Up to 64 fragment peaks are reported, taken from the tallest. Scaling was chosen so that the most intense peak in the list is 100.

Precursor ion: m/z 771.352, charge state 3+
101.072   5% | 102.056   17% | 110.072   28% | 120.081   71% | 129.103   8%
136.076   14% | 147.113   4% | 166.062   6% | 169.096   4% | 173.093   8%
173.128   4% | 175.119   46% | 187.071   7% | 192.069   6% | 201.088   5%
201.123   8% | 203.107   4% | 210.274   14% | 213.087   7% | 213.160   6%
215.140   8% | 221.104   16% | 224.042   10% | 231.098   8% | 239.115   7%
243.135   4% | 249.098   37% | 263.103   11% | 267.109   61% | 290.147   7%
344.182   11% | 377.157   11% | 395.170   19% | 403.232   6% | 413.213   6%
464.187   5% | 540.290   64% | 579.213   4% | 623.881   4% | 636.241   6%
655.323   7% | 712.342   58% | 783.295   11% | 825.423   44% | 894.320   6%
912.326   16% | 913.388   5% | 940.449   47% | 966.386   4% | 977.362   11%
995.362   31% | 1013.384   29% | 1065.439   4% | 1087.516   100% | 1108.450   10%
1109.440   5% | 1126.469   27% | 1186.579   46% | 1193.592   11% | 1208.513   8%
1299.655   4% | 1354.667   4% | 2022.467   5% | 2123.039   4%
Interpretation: EHQSDGEETLVFDIGDHLDR
Match confidence: 99%
Theoretical neutral mass: 2311.0353 Da
Explained intensity: 85%
Protein: Uncharacterized metallophosphoesterase YunD (yunD, O32133)
Order not shown by the fragments: E1-H2, S4-E7
Fragment assignments:
m/z 175.119: y1 +R
m/z 290.147: y2 +D
m/z 403.232: y3 +L
m/z 540.290: y4 +H
m/z 655.323: y5 +D
m/z 712.342: y6 +G
m/z 825.423: y7 +I
m/z 413.213: y7²⁺
m/z 940.449: y8 +D
m/z 1087.516: y9 +F
m/z 1186.579: y10 +V
m/z 1299.655: y11 +L
m/z 267.109: b2 +EH
m/z 395.170: b3 +Q
m/z 783.295: b7
m/z 912.326: b8 +E
m/z 1013.384: b9 +T
m/z 1126.469: b10 +L
m/z 249.098: b2-H2O
m/z 377.157: b3-H2O
m/z 464.187: b4-H2O
m/z 579.213: b5-H2O
m/z 636.241: b6-H2O
m/z 894.320: b8-H2O
m/z 995.362: b9-H2O
m/z 1108.450: b10-H2O
m/z 1109.440: b10-NH3
m/z 1208.513: b11-NH3
m/z 102.056: a1
m/z 239.115: a2
m/z 187.071: GE internal
m/z 213.087: ET-H2O internal
m/z 213.160: LV internal
m/z 215.140: TL internal
m/z 231.098: ET internal
m/z 263.103: FD internal
m/z 344.182: ETL internal
m/z 101.072: imm. Q
m/z 110.072: imm. H
m/z 120.081: imm. F

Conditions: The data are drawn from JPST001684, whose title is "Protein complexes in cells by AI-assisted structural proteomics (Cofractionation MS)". Source species: Bacillus subtilis subsp. subtilis str. 168. Sample conditions: strain: 168. Digested with trypsin. Source instrument: Q Exactive.